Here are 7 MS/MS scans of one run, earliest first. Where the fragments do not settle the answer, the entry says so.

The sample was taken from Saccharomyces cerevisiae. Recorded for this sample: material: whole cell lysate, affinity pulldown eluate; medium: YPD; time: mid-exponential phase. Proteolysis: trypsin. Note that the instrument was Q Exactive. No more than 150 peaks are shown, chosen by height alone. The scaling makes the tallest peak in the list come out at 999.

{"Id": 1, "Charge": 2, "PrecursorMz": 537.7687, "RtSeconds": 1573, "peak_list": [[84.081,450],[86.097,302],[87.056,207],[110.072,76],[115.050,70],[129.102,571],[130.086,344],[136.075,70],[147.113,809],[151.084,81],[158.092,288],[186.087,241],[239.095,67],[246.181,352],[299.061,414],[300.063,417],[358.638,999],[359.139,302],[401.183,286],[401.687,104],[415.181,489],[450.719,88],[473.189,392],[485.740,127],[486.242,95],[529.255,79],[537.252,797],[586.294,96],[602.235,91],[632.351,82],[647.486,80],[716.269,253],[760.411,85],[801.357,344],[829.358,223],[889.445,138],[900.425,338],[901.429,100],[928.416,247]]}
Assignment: no confident match

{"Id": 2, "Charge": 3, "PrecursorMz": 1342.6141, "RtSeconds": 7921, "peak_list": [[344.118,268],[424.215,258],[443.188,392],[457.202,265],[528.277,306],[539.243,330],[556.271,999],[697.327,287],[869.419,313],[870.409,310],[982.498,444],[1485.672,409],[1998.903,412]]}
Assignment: INDNVIQSNSNSNNRVDNPEDTVDSSVDITAFYDPR as its M+1 isotope
How sure: 0.15
Close rivals: INDNVIQSNSNSNN[Deamidated]RVDNPEDTVDSSVDITAFYDPR (confidence 0.10); INDNVIQSN[Deamidated]SNSNNRVDNPEDTVDSSVDITAFYDPR (confidence 0.10); INDNVIQSNSN[Deamidated]SNNRVDNPEDTVDSSVDITAFYDPR (confidence 0.10); something else (confidence 0.55)
Fragment annotation for the first candidate: 344.118 int(NDN), 443.188 int(NDNV), 457.202 b4, 528.277 a5, 539.243 b5-NH3, 556.271 b5, 697.327 y5, 869.419 y7, 982.498 y8, 1485.672 y13, 1998.903 b18

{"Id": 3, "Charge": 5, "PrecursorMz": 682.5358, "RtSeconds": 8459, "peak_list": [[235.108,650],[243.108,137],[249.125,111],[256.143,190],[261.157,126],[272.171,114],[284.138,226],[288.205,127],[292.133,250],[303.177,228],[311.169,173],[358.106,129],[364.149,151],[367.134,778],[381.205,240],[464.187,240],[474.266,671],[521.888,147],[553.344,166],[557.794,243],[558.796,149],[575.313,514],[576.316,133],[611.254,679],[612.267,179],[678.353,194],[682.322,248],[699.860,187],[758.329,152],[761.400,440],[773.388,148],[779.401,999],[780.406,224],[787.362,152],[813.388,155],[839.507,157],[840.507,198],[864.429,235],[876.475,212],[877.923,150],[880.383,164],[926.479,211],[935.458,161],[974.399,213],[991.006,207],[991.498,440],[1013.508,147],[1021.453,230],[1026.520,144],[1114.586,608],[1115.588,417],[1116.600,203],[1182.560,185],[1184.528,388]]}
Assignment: HDNPFFTDLNQVLIEDELKN[Deamidated]HDKNELNR
How sure: 0.30
Close rivals: HDNPFFTDLNQVLIEDELKNHDKNELN[Deamidated]R (confidence 0.30); HDNPFFTDLNQVLIEDELKNHDKN[Deamidated]ELNR (confidence 0.25); something else (confidence 0.15)
Fragment annotation for the first candidate: 367.134 b3, 464.187 b4, 611.254 b5, 758.329 b6, 813.388 y13^2+, 877.923 y14^2+, 974.399 b8, 991.006 y16^2+

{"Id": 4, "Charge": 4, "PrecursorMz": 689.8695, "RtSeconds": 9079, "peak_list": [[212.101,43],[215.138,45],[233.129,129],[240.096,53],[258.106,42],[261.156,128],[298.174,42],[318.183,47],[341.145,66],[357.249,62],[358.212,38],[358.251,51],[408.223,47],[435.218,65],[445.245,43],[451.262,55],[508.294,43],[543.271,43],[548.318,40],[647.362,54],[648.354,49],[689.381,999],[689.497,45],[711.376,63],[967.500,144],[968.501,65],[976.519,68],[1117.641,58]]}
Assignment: IHSLPYQAGLFIVDSHTLDIVSSNK as its M+2 isotope
How sure: 0.90
Fragment annotation: 215.138 int(TL), 261.156 y2, 298.174 int(SLP), 435.218 y4, 451.262 b4, 548.318 b5, 647.362 y6, 711.376 b6, 967.500 b9, 968.501 b9 13C, 976.519 y9

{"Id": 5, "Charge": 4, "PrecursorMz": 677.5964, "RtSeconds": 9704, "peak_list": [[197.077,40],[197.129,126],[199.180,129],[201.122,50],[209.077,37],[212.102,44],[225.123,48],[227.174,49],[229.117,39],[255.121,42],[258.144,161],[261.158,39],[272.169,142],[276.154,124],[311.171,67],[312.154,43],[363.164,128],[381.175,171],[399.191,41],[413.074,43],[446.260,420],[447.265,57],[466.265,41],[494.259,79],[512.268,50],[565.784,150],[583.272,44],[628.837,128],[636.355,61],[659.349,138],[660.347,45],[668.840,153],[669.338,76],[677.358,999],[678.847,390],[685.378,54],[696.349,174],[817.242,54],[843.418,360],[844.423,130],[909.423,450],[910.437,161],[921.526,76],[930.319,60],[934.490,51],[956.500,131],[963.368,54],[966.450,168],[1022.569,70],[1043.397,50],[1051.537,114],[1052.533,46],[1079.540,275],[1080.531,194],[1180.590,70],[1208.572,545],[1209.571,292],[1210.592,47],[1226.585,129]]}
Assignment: GNEKEEM[Oxidation]EFLLLSFTTALQHVPR as its M+2 isotope
How sure: 0.90
Fragment annotation: 272.169 y2, 628.837 y11^2+, 636.355 y5, 685.378 y12^2+, 921.526 y8, 963.368 b8, 1022.569 y9

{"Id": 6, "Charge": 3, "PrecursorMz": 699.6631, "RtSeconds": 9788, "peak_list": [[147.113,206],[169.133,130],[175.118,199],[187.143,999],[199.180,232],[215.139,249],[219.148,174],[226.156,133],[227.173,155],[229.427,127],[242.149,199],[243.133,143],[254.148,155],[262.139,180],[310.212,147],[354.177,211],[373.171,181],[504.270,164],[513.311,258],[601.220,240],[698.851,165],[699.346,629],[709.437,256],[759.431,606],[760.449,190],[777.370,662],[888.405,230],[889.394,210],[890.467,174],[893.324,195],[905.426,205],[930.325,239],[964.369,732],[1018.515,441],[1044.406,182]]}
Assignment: GHGSC[Methylthio]LYEAIIQSWLEDK as its M+2 isotope
How sure: 0.99
Fragment annotation: 147.113 y1, 262.139 y2, 373.171 y3-H2O, 504.270 y4, 601.220 b6, 777.370 y6, 888.405 y7-NH3, 893.324 b8, 905.426 y7, 964.369 b9, 1018.515 y8

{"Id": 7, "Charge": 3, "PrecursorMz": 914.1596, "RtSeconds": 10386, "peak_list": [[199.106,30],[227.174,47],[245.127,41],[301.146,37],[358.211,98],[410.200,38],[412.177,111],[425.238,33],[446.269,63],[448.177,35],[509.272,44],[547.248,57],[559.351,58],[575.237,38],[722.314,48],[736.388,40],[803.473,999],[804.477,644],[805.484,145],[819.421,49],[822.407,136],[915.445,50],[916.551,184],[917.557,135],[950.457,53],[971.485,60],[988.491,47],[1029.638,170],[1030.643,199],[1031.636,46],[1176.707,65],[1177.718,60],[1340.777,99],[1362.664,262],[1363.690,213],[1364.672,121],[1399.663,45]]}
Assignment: FGQDVTLNLPEGQYFLIPFLLASR as its M+2 isotope
How sure: 0.90
Fragment annotation: 227.174 int(LI), 245.127 y2-NH3, 358.211 int(IPF), 412.177 int(PEGQ), 446.269 y4, 448.177 b4, 547.248 b5, 559.351 y5, 575.237 int(PEGQY), 722.314 int(PEGQYF), 803.473 y7, 804.477 y7 13C, 805.484 y7 13C2, 916.551 y8, 917.557 y8 13C, 971.485 b9-NH3, 988.491 b9, 1029.638 y9, 1030.643 y9 13C, 1176.707 y10, 1177.718 y10 13C, 1399.663 b13